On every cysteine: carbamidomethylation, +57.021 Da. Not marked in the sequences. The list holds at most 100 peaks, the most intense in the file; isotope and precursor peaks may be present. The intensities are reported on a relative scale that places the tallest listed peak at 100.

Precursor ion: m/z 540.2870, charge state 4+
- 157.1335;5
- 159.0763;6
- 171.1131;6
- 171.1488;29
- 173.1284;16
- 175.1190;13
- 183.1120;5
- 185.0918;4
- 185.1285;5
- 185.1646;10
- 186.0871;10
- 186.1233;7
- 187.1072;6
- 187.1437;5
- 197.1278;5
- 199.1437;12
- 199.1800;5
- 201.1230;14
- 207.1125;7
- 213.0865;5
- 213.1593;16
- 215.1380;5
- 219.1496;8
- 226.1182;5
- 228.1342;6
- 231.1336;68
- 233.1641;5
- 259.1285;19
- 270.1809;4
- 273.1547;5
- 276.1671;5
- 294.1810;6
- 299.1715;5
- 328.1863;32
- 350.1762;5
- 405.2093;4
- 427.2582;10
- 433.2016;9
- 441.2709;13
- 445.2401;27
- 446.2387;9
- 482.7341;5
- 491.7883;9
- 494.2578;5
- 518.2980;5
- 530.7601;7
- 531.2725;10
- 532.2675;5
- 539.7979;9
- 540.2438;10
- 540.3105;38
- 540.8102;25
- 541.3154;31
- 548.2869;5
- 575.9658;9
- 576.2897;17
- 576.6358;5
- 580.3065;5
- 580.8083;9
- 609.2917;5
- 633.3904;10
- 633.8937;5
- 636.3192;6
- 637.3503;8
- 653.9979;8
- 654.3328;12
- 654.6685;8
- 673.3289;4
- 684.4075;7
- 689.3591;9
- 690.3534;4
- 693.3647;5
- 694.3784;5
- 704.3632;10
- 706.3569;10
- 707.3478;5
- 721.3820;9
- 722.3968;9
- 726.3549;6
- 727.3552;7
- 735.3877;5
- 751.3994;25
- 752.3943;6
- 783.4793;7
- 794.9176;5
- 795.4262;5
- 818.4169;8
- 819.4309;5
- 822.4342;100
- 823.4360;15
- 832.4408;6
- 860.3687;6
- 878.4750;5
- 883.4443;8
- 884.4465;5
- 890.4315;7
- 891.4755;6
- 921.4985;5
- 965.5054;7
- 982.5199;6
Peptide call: VVAYHEVGHAIVGHLMPGGSK
Certainty: almost certain, 99%
Other candidates: none in contention
Modified residues: none; Intensity explained: 17%; Backbone bonds with an ion: 10 of 20; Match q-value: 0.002; Observed mass: 2157.119 Da
Fragment ions: y5 = 445.2401 | y7 = 689.3591 | y9 = 883.4443 | y10 = 982.5199 | y16^2+ = 794.9176 | y17^3+ = 575.9658 | y19^3+ = 653.9979 | b2 = 199.1437 | b3 = 270.1809 | b6^2+ = 350.1762 | b10^2+ = 532.2675 | b14^2+ = 735.3877 | y3-H2O = 273.1547 | y15-H2O^2+ = 721.3820 | a2 = 171.1488 | y19^3+ M+1 = 654.3328 | y19^3+ M+2 = 654.6685 | y16^2+ M+1 = 795.4262 | y9 M+1 = 884.4465

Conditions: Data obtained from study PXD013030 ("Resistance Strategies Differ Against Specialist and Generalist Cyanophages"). Recorded for this sample: organism: Synechococcus; treatment: cyanophage infection. Protease for the digest: trypsin. The mass spectrometer used was Q Exactive, with HCD as the fragmentation method.